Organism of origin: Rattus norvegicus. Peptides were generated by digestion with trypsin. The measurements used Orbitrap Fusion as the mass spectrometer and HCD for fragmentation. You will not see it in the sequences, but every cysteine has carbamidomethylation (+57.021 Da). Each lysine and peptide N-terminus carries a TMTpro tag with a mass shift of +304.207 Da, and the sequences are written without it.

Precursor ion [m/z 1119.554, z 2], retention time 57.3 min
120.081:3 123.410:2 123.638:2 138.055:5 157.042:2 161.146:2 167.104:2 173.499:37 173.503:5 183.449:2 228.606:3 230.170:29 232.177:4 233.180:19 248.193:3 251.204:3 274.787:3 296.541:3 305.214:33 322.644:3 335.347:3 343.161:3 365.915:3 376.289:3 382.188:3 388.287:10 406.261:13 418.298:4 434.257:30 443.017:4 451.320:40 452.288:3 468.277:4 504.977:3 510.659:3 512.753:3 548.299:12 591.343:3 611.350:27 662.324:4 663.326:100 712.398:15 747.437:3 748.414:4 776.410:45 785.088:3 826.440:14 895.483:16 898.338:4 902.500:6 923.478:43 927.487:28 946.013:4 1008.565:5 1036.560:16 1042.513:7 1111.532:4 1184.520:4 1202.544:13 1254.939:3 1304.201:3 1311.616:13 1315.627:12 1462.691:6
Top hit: ENDLFLCDTNTCK [0.99]
PTMs: only the fixed ones; Elemental formula: C82[13C]14H154N20[15N]4O32S2; Share of listed intensity explained: 70%; Bonds covered: 12 of 12; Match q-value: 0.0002; Precursor neutral mass: 2237.093 Da
Peak annotations:
120.081 3 Imm-F
123.410 2 unknown
123.638 2 unknown
138.055 5 unknown
157.042 2 unknown
161.146 2 unknown
167.104 2 unknown
173.499 37 unknown
173.503 5 unknown
183.449 2 unknown
228.606 3 unknown
230.170 29 unknown
232.177 4 unknown
233.180 19 unknown
248.193 3 unknown
251.204 3 unknown
274.787 3 unknown
296.541 3 unknown
305.214 33 intact tag
322.644 3 unknown
335.347 3 unknown
343.161 3 internal NDL
365.915 3 unknown
376.289 3 unknown
382.188 3 unknown
388.287 10 unknown
406.261 13 a1
418.298 4 unknown
434.257 30 b1
443.017 4 unknown
451.320 40 y1
452.288 3 unknown
468.277 4 unknown
504.977 3 unknown
510.659 3 unknown
512.753 3 y6-H2O(2+)
548.299 12 b2
591.343 3 unknown
611.350 27 y2
662.324 4 unknown
663.326 100 b3
712.398 15 y3
747.437 3 unknown
748.414 4 a4
776.410 45 b4
785.088 3 unknown
826.440 14 y4
895.483 16 a5
898.338 4 unknown
902.500 6 unknown
923.478 43 b5
927.487 28 y5
946.013 4 unknown
1008.565 5 a6
1036.560 16 b6
1042.513 7 y6
1111.532 4 unknown
1184.520 4 unknown
1202.544 13 y7
1254.939 3 unknown
1304.201 3 unknown
1311.616 13 b8
1315.627 12 y8
1462.691 6 y9